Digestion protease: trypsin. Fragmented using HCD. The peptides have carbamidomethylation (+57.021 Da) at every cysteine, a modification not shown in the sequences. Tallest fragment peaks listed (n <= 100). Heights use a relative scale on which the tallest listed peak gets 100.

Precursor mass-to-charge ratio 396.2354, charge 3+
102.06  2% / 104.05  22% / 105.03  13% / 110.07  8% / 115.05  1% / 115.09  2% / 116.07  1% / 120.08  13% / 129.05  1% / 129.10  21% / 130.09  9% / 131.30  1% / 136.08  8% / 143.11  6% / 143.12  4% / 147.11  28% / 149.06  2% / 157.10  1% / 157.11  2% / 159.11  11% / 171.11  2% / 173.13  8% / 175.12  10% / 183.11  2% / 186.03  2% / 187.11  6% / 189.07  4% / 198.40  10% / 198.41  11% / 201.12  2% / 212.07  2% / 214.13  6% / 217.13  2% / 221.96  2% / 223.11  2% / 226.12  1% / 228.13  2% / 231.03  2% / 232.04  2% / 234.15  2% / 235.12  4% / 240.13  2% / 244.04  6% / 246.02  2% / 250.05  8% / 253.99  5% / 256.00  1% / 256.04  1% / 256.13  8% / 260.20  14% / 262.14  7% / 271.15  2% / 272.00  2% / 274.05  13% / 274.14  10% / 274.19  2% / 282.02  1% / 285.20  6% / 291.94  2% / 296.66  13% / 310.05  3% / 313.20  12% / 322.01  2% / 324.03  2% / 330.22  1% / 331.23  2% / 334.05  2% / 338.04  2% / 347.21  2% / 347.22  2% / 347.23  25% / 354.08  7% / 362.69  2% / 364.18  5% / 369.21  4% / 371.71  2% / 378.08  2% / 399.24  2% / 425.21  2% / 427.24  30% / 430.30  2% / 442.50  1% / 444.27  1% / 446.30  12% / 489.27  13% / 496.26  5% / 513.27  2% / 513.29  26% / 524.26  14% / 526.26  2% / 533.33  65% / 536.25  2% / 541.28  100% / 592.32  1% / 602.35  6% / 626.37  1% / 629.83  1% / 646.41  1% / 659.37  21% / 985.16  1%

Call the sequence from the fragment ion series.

The precursor ion (m/z 396.2354, charge 3+) has a neutral mass of 1185.684 Da.

y series | from C-terminus | start H2O + H+ (19.018):
y1 147.11: +128.09 = K
y2 260.20: +113.09 = L/I
y3 347.23: +87.03 = S
y4 446.30: +99.07 = V
y5 533.33: +87.03 = S
y6 646.41: +113.08 = L/I
Delta mass, final y ion to intact peptide (MH+): 540.28 = a stretch that the mass alone does not identify

For the b series, read from the N-terminus and start from a proton (1.007):
b2 214.13: +213.12 = a mass that would fit G + R, or N + V
b3 313.20: +99.07 = V
b4 427.24: +114.04 = N
b5 541.28: +114.04 = N

Sequence with mass gaps: [gap 213.12]VNNLSVSLK. I and L are not distinguished.

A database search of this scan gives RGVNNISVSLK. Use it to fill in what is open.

213.12 = RG (calculated 213.123)
Peptide mass: 1185.683 Da (calculated).

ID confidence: almost certain
Fragment ions:
541.28: b5
533.33: y5
427.24: b4
147.11: y1
513.29: a5
347.23: y3
129.10: y1-H2O
260.20: y2
524.26: b5-NH3
313.20: b3
446.30: y4
159.11: int(SV-CO)
274.14: int(SVS)
130.09: y1-NH3
256.13: int(SVS-H2O)
173.13: int(IS-CO)
262.14: b5-H2O 2+
285.20: a3
214.13: b2
187.11: int(SV)
362.69: b7-NH3 2+
399.24: a4
201.12: int(IS)
271.15: b5 2+
183.11: int(IS-H2O)
228.13: int(NI)
157.10: int(GV)
646.41: y6